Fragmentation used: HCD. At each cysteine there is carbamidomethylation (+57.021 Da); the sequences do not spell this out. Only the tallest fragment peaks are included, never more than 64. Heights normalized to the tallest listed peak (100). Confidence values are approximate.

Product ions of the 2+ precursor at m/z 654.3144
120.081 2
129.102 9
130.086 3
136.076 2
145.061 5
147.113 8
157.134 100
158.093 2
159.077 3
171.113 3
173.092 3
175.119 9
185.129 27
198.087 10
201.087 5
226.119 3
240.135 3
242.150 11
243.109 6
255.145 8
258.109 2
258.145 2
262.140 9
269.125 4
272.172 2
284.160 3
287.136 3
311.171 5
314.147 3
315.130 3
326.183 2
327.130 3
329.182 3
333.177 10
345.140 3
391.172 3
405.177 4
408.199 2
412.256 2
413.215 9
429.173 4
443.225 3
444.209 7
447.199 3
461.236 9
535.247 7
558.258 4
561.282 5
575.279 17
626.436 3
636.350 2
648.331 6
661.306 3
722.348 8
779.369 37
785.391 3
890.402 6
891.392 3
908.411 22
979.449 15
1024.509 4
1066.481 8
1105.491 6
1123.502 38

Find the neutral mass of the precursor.
1306.614 Da, found by subtracting 1.00728 from the m/z and multiplying the difference by 2.

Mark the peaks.
immonium F 120.081, y1-H2O+ 129.102, y1-NH3+ 130.086, GS internal 145.061, y1+ 147.113, a2+ 157.134, SA internal 159.077, IG internal 171.113, AE-CO internal 173.092, b2+ 185.129, AE internal 201.087, IGS-H2O internal 240.135, b3+ 242.150, NQ internal 243.109, AEG internal 258.109, IGS internal 258.145, y2+ 262.140, b4-H2O+ 311.171, NQA internal 314.147, QAD internal 315.130, b4+ 329.182, y3+ 333.177, GSAE internal 345.140, AEGF internal 405.177, NQAD internal 429.173, y4-H2O+ 443.225, y4-NH3+ 444.209, GFNQ internal 447.199, y4+ 461.236, y5-NH3+ 558.258, y5+ 575.279, y6+ 722.348, y7+ 779.369, y8-H2O+ 890.402, y8-NH3+ 891.392, y8+ 908.411, y9+ 979.449, y10+ 1066.481, y11-H2O+ 1105.491, y11+ 1123.502

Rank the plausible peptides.
AIGSAEGFNQADK
Assignment confidence: 99%

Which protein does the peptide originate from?
Cytoplasmic dynein 1 heavy chain 1 (DYNC1H1, Q14204), residues 4070 to 4082.

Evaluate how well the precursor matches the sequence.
-0.8 ppm, based on a calculated m/z of 654.3149.

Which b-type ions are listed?
b2, b3 and b4.